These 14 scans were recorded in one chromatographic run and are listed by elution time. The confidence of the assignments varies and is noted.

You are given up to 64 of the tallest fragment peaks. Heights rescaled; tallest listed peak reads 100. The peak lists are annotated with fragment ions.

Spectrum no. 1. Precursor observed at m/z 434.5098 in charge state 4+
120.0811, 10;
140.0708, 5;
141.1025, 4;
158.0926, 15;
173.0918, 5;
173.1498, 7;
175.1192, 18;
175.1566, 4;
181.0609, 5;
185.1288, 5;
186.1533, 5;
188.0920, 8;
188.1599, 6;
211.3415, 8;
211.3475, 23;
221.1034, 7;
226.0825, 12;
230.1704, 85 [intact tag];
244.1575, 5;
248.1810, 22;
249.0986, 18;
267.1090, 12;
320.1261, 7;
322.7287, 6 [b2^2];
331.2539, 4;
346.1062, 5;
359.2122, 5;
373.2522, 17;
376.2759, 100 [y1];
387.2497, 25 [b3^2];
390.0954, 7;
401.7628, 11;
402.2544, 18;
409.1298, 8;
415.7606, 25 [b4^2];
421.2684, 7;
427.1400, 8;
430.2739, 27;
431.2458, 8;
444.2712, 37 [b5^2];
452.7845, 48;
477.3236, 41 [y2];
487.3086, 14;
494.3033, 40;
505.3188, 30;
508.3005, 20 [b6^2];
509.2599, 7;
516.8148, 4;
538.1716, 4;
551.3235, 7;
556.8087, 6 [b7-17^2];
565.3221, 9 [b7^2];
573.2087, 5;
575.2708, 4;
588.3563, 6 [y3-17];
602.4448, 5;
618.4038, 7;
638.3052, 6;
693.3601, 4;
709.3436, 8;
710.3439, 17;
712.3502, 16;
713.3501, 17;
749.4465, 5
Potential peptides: {"[+229.1629]-K[+229.1629]GEGGQNQTK[+229.1629] isolated at M+1": "99%"}

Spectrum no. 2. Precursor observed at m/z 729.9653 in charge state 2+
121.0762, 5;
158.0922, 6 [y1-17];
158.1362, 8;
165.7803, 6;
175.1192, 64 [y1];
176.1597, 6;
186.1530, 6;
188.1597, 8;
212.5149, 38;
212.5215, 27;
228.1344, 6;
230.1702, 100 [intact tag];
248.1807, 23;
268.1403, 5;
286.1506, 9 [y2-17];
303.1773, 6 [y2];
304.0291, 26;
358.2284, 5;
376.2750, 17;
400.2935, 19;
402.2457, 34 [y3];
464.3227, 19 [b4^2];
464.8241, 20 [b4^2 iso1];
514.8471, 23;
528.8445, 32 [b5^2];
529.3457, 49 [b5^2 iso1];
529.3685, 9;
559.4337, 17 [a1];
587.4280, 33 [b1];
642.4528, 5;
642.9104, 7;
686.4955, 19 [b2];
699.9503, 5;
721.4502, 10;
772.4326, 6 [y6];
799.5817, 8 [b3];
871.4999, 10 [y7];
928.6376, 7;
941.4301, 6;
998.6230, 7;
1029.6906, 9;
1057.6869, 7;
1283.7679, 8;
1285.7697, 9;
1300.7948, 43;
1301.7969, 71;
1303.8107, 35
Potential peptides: {"[+229.1629]-K[+229.1629]VLQEVQR isolated at M+1": "99%"}

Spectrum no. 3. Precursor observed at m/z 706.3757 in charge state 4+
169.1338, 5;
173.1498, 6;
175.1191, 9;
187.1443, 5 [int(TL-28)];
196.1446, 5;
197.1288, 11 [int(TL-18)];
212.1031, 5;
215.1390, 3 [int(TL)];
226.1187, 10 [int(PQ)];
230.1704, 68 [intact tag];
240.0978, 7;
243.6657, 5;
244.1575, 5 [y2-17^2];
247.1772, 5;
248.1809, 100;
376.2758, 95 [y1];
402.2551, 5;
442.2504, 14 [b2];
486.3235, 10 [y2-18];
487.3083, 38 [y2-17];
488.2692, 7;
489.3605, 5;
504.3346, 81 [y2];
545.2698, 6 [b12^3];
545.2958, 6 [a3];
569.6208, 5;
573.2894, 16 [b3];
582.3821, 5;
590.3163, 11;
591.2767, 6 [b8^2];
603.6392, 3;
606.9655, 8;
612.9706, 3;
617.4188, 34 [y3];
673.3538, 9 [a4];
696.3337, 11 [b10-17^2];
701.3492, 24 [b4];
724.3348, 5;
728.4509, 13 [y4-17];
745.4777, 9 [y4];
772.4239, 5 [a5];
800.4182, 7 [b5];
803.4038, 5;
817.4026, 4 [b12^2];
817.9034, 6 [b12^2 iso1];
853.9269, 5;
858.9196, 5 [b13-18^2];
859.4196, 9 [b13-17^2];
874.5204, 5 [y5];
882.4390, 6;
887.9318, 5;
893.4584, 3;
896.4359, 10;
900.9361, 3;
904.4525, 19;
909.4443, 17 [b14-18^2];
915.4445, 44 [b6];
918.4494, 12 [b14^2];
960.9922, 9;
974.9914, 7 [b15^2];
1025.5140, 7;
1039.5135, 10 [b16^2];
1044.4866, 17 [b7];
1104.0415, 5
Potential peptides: {"[+229.1629]-Q[-17.0265]TMQVDEHARPQTTLEQLQK[+229.1629]": "55%", "[+229.1629]-QTMQ[-17.0265]VDEHARPQTTLEQLQK[+229.1629]": "20%", "none of these": "25%"}
Positional isomers that this scan does not fully resolve.

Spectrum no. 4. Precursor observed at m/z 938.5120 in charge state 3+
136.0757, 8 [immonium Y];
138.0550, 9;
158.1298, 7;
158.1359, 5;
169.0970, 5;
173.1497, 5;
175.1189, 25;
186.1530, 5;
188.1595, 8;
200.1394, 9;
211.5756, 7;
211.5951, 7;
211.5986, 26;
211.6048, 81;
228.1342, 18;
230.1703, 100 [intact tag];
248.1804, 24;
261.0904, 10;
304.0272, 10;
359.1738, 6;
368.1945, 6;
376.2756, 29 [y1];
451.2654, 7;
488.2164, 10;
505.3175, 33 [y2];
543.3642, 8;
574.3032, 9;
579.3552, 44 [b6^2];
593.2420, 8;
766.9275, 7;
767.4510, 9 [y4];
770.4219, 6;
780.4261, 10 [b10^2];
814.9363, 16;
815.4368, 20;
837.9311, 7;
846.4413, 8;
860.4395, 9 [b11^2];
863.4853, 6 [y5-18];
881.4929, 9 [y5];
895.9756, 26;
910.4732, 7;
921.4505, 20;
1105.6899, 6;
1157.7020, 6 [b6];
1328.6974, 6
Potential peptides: {"[+229.1629]-K[+229.1629]LRGEDGESEC[+57.0215]VINYVEK[+229.1629] isolated at M+1": "90%"}

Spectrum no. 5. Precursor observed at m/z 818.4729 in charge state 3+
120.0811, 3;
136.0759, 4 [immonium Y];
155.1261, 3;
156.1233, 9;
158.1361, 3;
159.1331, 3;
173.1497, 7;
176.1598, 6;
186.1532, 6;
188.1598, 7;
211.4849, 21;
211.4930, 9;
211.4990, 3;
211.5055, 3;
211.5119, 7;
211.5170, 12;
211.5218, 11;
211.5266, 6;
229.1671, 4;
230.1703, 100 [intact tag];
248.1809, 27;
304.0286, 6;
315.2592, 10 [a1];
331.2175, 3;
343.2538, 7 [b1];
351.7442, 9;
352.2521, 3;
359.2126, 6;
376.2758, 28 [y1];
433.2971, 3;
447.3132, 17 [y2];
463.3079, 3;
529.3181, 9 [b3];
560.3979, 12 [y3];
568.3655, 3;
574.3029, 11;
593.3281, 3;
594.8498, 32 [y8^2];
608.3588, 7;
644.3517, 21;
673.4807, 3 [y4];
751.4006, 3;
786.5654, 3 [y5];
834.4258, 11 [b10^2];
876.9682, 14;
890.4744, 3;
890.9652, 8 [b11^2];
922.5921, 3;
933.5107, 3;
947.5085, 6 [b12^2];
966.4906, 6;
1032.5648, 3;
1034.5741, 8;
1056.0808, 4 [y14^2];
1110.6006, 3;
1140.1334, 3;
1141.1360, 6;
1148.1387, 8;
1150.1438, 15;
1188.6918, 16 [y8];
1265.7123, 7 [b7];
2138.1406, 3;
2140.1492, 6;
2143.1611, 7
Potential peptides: {"[+229.1629]-LGETYK[+229.1629]DHENIIIAK[+229.1629] with a sodium ion in place of a proton (+21.982 Da); the site is not settled": "90%"}

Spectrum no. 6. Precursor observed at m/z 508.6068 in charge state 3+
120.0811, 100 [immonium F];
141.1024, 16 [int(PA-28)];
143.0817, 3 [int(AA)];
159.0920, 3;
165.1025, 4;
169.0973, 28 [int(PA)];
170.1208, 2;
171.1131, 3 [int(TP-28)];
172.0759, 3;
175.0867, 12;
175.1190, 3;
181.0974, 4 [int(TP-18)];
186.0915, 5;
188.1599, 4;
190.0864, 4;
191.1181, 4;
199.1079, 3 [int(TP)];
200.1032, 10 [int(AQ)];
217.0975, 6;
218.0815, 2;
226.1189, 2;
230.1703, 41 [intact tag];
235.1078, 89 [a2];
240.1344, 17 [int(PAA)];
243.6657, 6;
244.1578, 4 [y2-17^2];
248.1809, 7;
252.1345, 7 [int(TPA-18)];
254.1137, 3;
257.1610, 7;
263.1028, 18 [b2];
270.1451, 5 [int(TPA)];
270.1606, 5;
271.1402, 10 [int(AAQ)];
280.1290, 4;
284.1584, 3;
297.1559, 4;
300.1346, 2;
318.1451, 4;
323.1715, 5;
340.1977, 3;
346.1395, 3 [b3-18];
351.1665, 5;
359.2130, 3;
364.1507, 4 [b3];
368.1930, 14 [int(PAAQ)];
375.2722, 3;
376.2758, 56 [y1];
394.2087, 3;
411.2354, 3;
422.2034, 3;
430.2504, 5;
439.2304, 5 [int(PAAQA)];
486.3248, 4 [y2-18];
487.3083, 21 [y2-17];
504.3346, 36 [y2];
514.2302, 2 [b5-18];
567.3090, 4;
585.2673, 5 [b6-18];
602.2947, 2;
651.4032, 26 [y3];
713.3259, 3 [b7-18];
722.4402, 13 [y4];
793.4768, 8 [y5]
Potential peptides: {"DFTPAAQAAFQK[+229.1629]": "99%"}

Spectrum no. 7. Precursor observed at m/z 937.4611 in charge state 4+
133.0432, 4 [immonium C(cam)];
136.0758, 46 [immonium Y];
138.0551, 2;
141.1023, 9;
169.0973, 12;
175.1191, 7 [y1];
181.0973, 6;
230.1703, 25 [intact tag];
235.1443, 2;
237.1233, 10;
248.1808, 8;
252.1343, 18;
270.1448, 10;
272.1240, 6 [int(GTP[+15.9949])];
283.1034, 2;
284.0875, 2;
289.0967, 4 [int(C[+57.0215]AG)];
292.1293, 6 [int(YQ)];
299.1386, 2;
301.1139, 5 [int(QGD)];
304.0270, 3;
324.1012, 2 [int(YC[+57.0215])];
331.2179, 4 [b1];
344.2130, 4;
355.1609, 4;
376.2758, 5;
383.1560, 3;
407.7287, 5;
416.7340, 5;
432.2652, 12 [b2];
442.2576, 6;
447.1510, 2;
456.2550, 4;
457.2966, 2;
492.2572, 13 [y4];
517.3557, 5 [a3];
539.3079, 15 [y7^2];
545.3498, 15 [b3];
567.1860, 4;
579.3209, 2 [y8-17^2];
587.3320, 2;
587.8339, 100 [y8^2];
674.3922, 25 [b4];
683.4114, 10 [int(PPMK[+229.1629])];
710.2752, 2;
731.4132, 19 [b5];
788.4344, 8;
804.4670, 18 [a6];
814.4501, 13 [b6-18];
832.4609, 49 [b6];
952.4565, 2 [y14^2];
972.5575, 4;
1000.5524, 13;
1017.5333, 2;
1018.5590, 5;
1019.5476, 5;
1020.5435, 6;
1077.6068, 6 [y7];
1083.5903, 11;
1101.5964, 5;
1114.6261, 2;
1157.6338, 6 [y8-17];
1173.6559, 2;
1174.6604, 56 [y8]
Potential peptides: {"[+229.1629]-TTLEGTP[+15.9949]ATYQGDVYYC[+57.0215]AGYDPPMK[+229.1629]PYGR isolated at M+1": "90%"}

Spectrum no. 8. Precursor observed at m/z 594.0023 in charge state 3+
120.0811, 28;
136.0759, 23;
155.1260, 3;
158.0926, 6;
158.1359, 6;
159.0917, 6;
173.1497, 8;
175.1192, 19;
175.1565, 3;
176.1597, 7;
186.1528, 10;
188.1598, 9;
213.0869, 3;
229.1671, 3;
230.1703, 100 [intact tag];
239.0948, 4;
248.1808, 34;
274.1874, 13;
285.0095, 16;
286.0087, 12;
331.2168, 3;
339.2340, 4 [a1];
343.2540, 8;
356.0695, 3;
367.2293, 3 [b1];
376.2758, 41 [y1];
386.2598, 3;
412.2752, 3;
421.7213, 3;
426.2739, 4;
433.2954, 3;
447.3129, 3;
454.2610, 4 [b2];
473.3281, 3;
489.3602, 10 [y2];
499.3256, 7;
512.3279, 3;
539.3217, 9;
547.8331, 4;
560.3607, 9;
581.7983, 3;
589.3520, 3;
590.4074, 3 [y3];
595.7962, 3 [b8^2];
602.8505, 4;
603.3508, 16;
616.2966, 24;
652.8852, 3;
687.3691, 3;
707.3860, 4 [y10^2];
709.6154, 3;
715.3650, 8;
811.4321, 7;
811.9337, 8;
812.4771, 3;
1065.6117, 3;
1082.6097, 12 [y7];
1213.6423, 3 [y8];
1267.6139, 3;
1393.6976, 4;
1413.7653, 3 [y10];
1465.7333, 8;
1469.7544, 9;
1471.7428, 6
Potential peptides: {"[+229.1629]-HSLMPMLETLK[+229.1629] plus a sodium ion in place of a proton (+21.982 Da), site not determined": "90%"}

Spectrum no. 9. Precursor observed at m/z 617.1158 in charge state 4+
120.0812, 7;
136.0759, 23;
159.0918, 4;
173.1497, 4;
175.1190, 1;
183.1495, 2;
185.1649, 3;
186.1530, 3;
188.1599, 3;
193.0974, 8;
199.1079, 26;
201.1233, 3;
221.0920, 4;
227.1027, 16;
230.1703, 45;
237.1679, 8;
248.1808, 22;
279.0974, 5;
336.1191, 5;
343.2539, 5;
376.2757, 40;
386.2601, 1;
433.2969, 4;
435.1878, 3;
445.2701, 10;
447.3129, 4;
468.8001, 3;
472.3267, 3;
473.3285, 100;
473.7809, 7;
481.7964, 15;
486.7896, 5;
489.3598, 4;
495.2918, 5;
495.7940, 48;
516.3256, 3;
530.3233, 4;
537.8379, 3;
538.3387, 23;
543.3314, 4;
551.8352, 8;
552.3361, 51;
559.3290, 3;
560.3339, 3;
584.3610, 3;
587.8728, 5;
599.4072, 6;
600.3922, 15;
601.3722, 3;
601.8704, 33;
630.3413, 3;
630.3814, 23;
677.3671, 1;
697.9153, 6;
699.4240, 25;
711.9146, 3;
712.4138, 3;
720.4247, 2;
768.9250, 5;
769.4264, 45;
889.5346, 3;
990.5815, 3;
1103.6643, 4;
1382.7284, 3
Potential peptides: unknown

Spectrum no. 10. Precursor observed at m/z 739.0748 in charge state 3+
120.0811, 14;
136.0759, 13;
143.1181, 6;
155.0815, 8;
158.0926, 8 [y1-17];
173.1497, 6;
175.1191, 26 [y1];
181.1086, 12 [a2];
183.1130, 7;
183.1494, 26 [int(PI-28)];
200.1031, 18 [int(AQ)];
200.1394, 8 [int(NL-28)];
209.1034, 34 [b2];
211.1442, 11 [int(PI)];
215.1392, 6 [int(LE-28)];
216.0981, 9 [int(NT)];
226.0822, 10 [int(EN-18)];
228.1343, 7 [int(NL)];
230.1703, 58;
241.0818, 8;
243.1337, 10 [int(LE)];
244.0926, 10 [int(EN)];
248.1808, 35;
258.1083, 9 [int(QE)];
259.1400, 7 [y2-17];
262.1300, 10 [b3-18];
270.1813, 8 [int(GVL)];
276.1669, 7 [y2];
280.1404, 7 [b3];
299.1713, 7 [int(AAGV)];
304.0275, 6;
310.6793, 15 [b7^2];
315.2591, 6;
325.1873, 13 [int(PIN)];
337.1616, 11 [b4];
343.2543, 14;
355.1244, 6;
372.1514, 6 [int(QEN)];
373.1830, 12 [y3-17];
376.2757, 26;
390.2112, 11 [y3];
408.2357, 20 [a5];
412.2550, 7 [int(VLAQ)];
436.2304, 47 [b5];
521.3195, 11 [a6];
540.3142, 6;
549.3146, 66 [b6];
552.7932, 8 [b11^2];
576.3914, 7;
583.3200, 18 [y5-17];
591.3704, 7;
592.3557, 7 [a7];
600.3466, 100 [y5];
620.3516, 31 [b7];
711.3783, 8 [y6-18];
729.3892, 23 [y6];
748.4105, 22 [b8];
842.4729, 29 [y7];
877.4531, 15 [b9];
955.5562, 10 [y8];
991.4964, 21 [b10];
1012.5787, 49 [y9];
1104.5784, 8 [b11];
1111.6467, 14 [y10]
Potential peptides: {"HAAGVLAQENLVGLLEPINTR": "99%"}

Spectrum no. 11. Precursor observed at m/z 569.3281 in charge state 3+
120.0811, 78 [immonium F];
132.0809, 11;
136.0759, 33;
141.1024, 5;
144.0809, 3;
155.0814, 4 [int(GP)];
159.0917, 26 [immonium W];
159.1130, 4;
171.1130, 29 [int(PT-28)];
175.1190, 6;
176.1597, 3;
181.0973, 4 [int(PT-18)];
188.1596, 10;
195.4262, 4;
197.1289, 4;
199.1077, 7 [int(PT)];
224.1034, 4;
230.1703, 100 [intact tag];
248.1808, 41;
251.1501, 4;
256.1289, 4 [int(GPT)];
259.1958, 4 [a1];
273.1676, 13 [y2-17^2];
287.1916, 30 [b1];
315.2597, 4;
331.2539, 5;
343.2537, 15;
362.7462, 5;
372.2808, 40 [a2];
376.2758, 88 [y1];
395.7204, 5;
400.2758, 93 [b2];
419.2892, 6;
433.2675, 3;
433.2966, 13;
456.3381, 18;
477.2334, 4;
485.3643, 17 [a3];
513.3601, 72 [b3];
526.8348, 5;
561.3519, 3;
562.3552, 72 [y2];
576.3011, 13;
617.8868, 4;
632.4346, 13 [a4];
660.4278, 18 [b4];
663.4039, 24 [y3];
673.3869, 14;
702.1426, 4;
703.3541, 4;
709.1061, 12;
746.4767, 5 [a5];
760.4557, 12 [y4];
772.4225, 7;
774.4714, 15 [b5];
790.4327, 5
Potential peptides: {"[+229.1629]-GIIFNN[+0.9840]GPTWK[+229.1629]": "90%"}

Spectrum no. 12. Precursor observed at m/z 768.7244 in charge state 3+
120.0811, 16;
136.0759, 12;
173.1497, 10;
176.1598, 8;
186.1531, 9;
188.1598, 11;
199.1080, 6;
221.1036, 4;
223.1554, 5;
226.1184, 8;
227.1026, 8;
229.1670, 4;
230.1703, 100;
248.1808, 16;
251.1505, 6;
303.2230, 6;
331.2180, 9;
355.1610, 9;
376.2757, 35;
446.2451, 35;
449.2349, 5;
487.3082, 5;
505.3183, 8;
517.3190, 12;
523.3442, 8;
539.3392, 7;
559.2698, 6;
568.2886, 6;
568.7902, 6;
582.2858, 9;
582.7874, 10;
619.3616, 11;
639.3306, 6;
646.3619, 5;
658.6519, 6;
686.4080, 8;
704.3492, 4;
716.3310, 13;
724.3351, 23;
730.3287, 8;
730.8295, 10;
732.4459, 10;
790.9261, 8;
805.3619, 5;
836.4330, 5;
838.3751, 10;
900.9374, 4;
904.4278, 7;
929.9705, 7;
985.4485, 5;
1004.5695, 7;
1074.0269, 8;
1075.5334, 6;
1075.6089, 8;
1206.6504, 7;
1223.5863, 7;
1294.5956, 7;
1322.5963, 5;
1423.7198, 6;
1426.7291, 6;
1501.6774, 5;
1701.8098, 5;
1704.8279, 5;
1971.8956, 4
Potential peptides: no reliable match

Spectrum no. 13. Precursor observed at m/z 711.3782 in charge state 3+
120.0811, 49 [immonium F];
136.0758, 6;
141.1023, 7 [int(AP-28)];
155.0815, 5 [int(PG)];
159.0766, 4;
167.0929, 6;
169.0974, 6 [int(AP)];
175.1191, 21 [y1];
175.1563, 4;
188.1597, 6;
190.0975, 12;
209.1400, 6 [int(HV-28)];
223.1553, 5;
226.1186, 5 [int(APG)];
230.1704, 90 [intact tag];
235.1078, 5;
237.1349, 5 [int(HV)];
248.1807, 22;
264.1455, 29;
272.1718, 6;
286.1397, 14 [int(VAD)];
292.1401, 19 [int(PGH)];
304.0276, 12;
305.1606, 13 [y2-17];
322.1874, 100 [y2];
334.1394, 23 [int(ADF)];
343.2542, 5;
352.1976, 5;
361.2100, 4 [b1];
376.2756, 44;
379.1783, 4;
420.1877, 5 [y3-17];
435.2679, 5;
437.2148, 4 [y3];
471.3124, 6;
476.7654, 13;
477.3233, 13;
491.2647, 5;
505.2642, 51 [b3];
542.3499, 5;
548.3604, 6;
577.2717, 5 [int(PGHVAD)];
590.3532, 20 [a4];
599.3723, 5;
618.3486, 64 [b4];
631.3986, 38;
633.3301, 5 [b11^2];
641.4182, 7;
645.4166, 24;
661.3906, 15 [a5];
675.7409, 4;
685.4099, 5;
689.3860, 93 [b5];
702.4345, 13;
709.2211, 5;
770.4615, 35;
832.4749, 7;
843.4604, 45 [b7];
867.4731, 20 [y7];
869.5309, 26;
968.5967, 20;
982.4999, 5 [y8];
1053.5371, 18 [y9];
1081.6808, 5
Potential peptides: {"[+229.1629]-MGSLAPGHVADFLVADFR": "99%"}

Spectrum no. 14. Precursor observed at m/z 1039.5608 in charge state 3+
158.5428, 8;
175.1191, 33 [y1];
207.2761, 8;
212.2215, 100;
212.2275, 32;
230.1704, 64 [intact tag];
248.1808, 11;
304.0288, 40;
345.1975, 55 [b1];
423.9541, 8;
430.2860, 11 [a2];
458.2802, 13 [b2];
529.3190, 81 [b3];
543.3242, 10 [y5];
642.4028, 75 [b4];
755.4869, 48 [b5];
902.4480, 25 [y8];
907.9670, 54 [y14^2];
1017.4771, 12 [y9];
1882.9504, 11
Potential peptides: {"[+229.1629]-DLAILLGM[+15.9949]LDPVEK[+229.1629]DDNNMPVTAR isolated at M+2": "90%"}

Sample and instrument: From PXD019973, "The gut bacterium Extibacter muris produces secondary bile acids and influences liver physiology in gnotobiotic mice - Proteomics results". In terms of species, the sample is from Mus musculus. Sample conditions: material: liver. For digestion, trypsin was used. Instrument: Q Exactive HF.